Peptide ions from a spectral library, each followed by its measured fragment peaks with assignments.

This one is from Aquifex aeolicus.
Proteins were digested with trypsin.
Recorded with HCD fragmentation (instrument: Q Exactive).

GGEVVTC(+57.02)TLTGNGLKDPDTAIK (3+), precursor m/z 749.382
169.133 9
171.149 8 int VV-CO
183.112 8 int VT-H2O
187.071 10 int GE
197.128 21 int TL-H2O
199.144 10 int VV
199.180 46
201.124 10 int VT
215.138 8 int TL
216.098 9 a3
227.174 15
229.118 15 int EV
244.093 100 b3
253.128 8
260.196 18 y2
262.085 13 int TC(+57.02)
297.153 11
298.139 11
310.212 15
315.166 45 a4
343.160 61 b4
397.209 11
414.234 13 a5
430.265 21
432.282 21 y4
442.233 10 b5
517.295 14
547.307 15 y5
644.360 62 y6
665.353 14 y13++
721.900 11 y14++
759.391 11 y7
772.417 20 y15++
805.421 11
852.436 39 y16++
870.530 56
887.485 8 y8
894.445 16 y17-NH3++
902.959 88 y17++
918.948 10
943.484 8 y18-H2O++
944.479 9
952.493 60 y18++
976.453 11
976.985 8
979.979 12
999.575 11
1002.030 9 y19++
1003.000 10
1011.979 49
1057.580 8 y10
1060.505 9
1068.522 8
1077.538 8
1091.521 20
1128.607 12
1161.550 16
1190.579 13
1228.645 21 y12
1260.616 13
1261.639 13
1329.698 19 y13
1330.692 19 y13 13C
1387.680 18
Match confidence: almost certain, 99%

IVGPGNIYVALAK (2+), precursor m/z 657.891
155.082 13
169.097 5
171.113 5
171.149 7
175.119 12
177.103 5
185.165 75 a2
201.123 10 y2-NH3
205.097 47
212.103 5 int GPG
213.160 26 b2
215.139 5
218.150 14 y2
226.119 5
229.118 5
244.166 26
249.124 5
249.160 11
259.143 12
265.154 8
269.125 5 int PGN
270.181 9 b3
281.123 6
288.203 39
304.165 38
309.120 6
326.146 9 int GPGN
331.232 5 y3
392.181 7
394.210 5
402.272 14 y4
422.203 16
439.229 9
490.256 5
501.339 9 y5
514.791 5 y10-NH3++
523.308 34 y10++
543.309 5 y11-NH3++
551.817 19 y11++
574.307 5
638.336 5
664.402 51 y6
684.338 9
752.376 6
755.376 5
777.488 19 y7
808.397 17
809.397 33
853.421 6
879.412 5
885.482 5
891.528 8 y8
895.426 42
896.429 100
948.549 25 y9
978.485 6
1008.506 12
1009.513 50
1010.513 50
1045.607 13 y10
1102.623 66 y11
1146.577 8
1165.603 5
1166.605 8
Match confidence: almost certain, 99%